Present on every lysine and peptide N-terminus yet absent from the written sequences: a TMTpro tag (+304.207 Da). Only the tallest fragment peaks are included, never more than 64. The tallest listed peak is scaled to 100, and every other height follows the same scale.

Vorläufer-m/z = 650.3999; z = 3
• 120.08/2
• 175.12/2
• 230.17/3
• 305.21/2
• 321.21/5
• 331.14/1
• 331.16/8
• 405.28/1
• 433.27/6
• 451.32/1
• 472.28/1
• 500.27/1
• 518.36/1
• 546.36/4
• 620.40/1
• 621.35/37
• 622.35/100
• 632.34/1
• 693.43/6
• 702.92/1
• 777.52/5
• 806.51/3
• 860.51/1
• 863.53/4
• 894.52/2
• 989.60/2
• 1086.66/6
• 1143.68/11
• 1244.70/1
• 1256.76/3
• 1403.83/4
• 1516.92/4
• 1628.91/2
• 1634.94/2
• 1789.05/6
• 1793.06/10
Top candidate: QIFIGPPDIKGR
Certainty: very high
Molecular formula: C78[13C]14H151N19[15N]4O22
Intensity explained: 26%
Bonds covered: 8 of 11
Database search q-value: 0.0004
Protein: Mitochondrial inner membrane m-AAA protease component AFG3L2 (Afg3l2, Q8JZQ2)
Location: 471-482
Order not shown by the fragments: P7-D8, I9-G11
Marked peaks: y(1)+ at 175.12; y(4)+ at 777.52; y(6)+ at 989.60; y(7)+ at 1086.66; y(8)+ at 1143.68; y(9)+ at 1256.76; y(10)+ at 1403.83; y(11)+ at 1516.92; b(1)+ at 433.27; b(2)+ at 546.36; b(3)+ at 693.43; b(4)+ at 806.51; b(5)+ at 863.53; a(1)+ at 405.28; a(2)+ at 518.36; imm(F) at 120.08; tag ion at 305.21

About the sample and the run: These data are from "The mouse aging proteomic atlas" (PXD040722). The sample was obtained from Mus musculus. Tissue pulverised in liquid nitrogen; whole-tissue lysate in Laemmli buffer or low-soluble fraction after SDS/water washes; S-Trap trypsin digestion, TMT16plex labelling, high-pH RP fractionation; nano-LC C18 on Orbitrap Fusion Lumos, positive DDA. Recorded for this sample: strain: C57BL/6J; genotype: wild type; mixed in run: ages 6, 15, 24 and 30 months. Digestion was done with trypsin. Measured on Orbitrap Fusion Lumos.